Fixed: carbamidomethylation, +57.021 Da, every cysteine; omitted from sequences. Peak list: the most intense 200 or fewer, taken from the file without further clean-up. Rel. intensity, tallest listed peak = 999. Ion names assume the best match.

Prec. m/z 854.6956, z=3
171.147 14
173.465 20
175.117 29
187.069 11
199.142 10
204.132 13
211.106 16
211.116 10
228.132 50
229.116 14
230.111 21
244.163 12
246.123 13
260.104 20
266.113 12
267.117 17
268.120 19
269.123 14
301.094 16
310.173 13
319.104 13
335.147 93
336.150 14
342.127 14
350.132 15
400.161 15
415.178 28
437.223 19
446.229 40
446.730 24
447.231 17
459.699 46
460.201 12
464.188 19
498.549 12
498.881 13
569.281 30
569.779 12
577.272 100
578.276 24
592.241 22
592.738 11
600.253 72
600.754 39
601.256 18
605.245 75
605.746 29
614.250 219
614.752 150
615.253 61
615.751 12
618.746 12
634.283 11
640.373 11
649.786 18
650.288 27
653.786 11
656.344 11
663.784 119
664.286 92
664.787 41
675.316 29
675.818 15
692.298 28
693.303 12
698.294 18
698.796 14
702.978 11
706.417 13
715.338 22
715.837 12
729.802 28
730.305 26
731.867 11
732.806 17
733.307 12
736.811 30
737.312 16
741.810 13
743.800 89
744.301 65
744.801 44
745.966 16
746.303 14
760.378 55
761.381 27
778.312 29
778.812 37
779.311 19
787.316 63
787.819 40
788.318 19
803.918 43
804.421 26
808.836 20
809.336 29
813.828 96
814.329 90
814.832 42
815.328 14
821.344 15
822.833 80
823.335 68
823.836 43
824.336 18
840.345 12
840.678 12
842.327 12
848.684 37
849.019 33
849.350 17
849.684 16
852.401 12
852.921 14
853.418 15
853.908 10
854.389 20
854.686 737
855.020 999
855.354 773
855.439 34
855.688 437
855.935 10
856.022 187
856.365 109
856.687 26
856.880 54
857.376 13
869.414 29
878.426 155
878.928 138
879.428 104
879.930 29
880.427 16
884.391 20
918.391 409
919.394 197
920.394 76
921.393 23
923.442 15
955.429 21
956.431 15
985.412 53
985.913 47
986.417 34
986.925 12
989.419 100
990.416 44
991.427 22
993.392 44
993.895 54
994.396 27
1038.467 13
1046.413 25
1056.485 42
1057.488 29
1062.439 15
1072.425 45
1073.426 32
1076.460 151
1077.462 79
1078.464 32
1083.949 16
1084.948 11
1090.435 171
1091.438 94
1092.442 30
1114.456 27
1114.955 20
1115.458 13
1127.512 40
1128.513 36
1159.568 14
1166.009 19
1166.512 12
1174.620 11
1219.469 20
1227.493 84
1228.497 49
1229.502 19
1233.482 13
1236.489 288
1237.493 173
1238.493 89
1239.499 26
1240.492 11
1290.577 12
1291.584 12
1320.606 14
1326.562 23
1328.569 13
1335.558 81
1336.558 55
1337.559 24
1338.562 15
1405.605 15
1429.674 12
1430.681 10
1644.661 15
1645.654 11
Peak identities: y(1) +R = 175.117; y(2) +C = 335.147; y(3) +E = 464.188; y(4) +I = 577.272; y(5) +D = 692.298; y(6) +E = 821.344; y(7) +P = 918.391; y(7)++ = 459.699; y(8) +A = 989.419; y(9) +S = 1076.460; y(10) +C = 1236.489; y(10)++ = 618.746; y(11) +V = 1335.558; y(12)++ +H = 736.811; b(8) = 842.327; b(10) +FT = 1090.435; b(11) +H = 1227.493; b(11)++ = 614.250; b(12) +V = 1326.562; b(12)++ = 663.784; b(13)++ +C = 743.800; b(14)++ +S = 787.316; b(15) +A = 1644.661; b(15)++ = 822.833; b(18)++ +PED = 993.392; b(20)++ +IE = 1114.456; y(10)-NH3 = 1219.469; b(10)-H2O = 1072.425; b(11)-H2O++ = 605.245; b(14)-H2O++ = 778.312; b(15)-H2O++ = 813.828; a(8) = 814.329; a(10) = 1062.439; p-H2O+++ = 848.684; p+++ = 854.686; int(DI) = 229.116; int(VC) = 260.104; int(CSA-H2O) = 301.094; int(CSA) = 319.104; int(PED) = 342.127; y(2) M+1 = 336.150; y(7)++ M+1 = 460.201; y(4) M+1 = 578.276; b(11)-H2O++ M+1 = 605.746; b(11)++ M+1 = 614.752; b(11)++ M+2 = 615.253; b(11)++ M+3 = 615.751; b(12)++ M+1 = 664.286; b(12)++ M+2 = 664.787; y(5) M+1 = 693.303; y(12)++ M+1 = 737.312; b(13)++ M+1 = 744.301; b(13)++ M+2 = 744.801; b(14)-H2O++ M+1 = 778.812; b(14)-H2O++ M+2 = 779.311; b(14)++ M+1 = 787.819; b(14)++ M+2 = 788.318; a(8) M+1 = 815.328; b(15)++ M+1 = 823.335; b(15)++ M+2 = 823.836; b(15)++ M+3 = 824.336; p-H2O+++ M+1 = 849.019; p-H2O+++ M+2 = 849.350; p-H2O+++ M+3 = 849.684; p+++ M+1 = 855.020; p+++ M+2 = 855.354; p+++ M+3 = 855.688; y(7) M+1 = 919.394; y(7) M+2 = 920.394; y(7) M+3 = 921.393; y(8) M+1 = 990.416; y(8) M+2 = 991.427; b(18)++ M+1 = 993.895; b(18)++ M+2 = 994.396; b(10)-H2O M+1 = 1073.426; y(9) M+1 = 1077.462; y(9) M+2 = 1078.464; b(10) M+1 = 1091.438; b(10) M+2 = 1092.442; b(20)++ M+1 = 1114.955; b(20)++ M+2 = 1115.458; b(11) M+1 = 1228.497; b(11) M+2 = 1229.502; y(10) M+1 = 1237.493; y(10) M+2 = 1238.493; y(10) M+3 = 1239.499; y(11) M+1 = 1336.558; y(11) M+2 = 1337.559; y(11) M+3 = 1338.562; b(15) M+1 = 1645.654
Likeliest peptide: EN[Ammonia-loss]GGDRETFTHVCSAPEDIECR
Certainty: 65%
Precursor neutral mass: 2561.065 Da

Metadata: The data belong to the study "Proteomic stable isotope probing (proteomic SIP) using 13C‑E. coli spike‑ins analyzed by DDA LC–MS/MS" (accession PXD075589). The digesting enzyme was trypsin. Recorded with HCD fragmentation (instrument: Orbitrap Fusion).